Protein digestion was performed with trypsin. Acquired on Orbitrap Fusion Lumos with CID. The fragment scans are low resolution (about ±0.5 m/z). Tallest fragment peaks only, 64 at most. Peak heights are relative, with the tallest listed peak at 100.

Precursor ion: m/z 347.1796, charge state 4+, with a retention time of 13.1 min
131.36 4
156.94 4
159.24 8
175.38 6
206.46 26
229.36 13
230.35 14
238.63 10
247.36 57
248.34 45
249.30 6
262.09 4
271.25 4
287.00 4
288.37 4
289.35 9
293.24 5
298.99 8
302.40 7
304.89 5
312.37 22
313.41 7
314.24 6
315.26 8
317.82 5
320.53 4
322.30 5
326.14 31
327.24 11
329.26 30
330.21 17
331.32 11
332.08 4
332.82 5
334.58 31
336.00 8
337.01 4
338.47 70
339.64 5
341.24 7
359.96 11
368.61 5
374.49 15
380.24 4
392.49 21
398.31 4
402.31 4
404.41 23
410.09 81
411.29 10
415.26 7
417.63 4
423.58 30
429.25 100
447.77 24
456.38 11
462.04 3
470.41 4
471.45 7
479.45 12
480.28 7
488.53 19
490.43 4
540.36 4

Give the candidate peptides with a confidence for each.
[+229.1629]-TGSQDQEVHR, very strong

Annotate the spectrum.
334.58 y5^2+, 423.58 b6^2+, 312.37 y2, 392.49 y6^2+, 488.53 b7^2+, 479.45 b7-H2O^2+, 456.38 y7^2+, 359.96 b5^2+, 540.36 y4